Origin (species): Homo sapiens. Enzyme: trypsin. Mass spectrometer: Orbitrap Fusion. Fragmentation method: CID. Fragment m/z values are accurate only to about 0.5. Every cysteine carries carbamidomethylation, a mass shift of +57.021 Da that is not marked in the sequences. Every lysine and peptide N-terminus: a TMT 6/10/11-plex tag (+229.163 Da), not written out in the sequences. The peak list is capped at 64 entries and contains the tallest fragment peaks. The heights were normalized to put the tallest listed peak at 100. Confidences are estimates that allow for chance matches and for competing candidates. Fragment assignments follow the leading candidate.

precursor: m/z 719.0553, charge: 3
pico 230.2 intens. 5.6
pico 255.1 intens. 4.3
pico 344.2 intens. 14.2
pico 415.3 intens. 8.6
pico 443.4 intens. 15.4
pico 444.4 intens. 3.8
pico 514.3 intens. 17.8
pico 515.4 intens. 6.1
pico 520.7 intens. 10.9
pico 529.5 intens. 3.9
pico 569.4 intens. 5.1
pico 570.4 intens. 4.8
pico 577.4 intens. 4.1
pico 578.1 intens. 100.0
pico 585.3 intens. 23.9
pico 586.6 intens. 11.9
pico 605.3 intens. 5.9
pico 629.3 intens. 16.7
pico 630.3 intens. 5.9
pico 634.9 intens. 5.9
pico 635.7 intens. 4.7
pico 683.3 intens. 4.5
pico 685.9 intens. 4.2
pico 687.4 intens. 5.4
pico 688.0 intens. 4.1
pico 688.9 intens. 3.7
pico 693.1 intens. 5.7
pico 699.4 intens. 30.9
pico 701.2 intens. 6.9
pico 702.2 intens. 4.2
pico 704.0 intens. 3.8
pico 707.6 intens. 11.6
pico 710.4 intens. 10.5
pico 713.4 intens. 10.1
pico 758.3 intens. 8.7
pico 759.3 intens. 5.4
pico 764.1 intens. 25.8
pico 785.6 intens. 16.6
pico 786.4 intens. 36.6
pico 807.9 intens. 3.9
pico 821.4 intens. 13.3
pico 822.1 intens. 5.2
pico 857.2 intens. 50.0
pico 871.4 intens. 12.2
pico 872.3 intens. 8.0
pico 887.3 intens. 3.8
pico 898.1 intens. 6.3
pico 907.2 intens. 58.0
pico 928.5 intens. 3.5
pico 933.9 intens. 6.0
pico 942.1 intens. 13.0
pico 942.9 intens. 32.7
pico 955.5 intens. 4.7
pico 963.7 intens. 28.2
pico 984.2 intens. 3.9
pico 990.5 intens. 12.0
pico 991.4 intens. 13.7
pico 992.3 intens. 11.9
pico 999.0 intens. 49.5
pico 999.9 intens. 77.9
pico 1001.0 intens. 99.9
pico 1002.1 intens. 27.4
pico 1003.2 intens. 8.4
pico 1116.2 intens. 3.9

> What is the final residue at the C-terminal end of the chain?
R, that is, arginine.

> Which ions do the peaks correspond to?
- y2-NH3, 255.1
- b1, 344.2
- a2, 415.3
- b2, 443.4
- b3, 514.3
- b3 iso1, 515.4
- b7++, 578.1
- b4, 585.3
- y6, 629.3
- y6 iso1, 630.3
- b8++, 634.9
- b9++, 699.4
- precursor-H2O+++, 713.4
- y7, 758.3
- y7 iso1, 759.3
- b10++, 764.1
- y13++, 821.4
- y14++, 857.2
- b12++, 871.4
- y8, 887.3
- b13++, 907.2
- b14++, 942.9
- b15++, 991.4

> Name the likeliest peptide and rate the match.
NVAAPKDNEESQAAPR
Match probability: 0.99

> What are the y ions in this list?
y6, y7, y8, y13 and y14.

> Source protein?
Isoform 3 of Tudor domain-containing protein 3 (TDRD3, Q9H7E2-3), residues 78 to 93.

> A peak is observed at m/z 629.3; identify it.
The ion observed at m/z 629.3 is y6. It represents the last 6 residues (SQAAPR), charge 1+.

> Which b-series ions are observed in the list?
b1, b2, b3, b4, b7, b8, b9, b10, b12, b13, b14 and b15.